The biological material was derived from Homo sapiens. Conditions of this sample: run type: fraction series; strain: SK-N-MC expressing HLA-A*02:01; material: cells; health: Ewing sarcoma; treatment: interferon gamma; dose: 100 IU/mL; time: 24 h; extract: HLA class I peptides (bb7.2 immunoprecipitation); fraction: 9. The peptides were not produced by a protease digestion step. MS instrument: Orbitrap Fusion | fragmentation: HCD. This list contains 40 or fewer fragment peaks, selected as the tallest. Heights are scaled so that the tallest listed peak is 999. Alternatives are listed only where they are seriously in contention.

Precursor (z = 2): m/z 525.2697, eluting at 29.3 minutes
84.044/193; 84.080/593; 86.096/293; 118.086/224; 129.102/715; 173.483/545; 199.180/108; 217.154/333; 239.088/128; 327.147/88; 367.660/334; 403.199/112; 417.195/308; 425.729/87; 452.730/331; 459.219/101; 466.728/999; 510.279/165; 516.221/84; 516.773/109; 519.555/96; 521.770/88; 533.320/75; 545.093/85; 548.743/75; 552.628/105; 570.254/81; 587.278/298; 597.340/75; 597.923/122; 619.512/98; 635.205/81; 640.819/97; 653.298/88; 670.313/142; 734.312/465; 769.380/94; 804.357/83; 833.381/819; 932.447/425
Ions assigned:
b8(2+) 466.728
b7 833.381
imm. K-NH3 84.080
b6 734.312
b8 932.447
b6(2+) 367.660
y2 217.154
b7(2+) 417.195
b5 587.278
y1 118.086
imm. Q-NH3 84.044
b6-CH4SO 670.313
b4 459.219
b7-CH4SO 769.380
b5-NH3 570.254
What it could be:
1. KTNDQM[Oxidation]VVV, firm, 99%
Modified residues: oxidation on M6; Formula: C43H76N12O16S; Bonds covered: 5 of 8; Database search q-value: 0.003; From protein: 26S proteasome non-ATPase regulatory subunit 7 (PSMD7, P51665); Protein's organism: Homo sapiens